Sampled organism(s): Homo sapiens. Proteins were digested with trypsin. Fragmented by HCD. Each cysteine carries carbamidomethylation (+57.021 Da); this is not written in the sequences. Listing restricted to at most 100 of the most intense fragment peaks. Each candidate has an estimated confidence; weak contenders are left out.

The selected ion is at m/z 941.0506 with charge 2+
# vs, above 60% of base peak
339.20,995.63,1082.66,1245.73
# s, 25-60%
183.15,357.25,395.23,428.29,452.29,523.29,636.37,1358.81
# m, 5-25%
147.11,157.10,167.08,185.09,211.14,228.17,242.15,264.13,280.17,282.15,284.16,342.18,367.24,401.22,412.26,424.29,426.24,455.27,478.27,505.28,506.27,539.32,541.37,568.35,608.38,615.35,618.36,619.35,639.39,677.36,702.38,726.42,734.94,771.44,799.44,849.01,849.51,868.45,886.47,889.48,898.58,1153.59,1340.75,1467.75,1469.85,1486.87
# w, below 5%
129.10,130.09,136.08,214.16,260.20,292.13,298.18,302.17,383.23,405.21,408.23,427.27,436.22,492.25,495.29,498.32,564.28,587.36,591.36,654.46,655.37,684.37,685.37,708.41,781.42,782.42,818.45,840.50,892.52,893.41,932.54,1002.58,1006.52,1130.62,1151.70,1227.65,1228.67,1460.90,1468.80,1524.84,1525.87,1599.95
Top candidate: PSPIQLYSPPFILAPIK
Reliability: 99%
Alternatives: none
Elemental formula: C93H145N19O22
Precursor mass error: +2.9 ppm
Intensity explained: 85%
Organism: Homo sapiens
Neutral mass: 1880.087 Da
Residues the ladder does not order: P10-F11
What each peak is: y1-H2O 129.10, y1-NH3 130.09, Y immonium 136.08, y1 147.11, a2 157.10, b2-H2O 167.08, int. PI-CO 183.15, b2 185.09, int. PI 211.14, int. IQ-CO 214.16, int. IQ 242.15, y2 260.20, b3-H2O 264.13, int. SPI-H2O 280.17, b3 282.15, int. SPI 298.18, int. PIQ 339.20, int. PPF 342.18, y3 357.25, a4 367.24, b4 395.23, int. QLY 405.21, int. SPIQ 426.24, y4 428.29, int. PIQL 452.29, int. PPFI 455.27, a5 495.29, y9^2+ 498.32, b5-H2O 505.28, b5-NH3 506.27, b5 523.29, y5 541.37, int. PPFIL 568.35, a6 608.38, int. PIQLY 615.35, b6-H2O 618.36, b6-NH3 619.35, b6 636.37, int. PPFILA 639.39, y6 654.46, int. PIQLYS 702.38, y13-H2O^2+ 734.94, b7-H2O 781.42, b7-NH3 782.42, b7 799.44, y15-NH3^2+ 840.50, y15^2+ 849.01, y15^2+ M+1 849.51, b8 886.47, y16^2+ 892.52, y8 898.58, prec-NH3^2+ 932.54, y9 995.63, y10 1082.66, b11 1227.65, y11 1245.73, y12 1358.81, y13-NH3 1469.85, y13 1486.87, b14 1524.84, y14 1599.95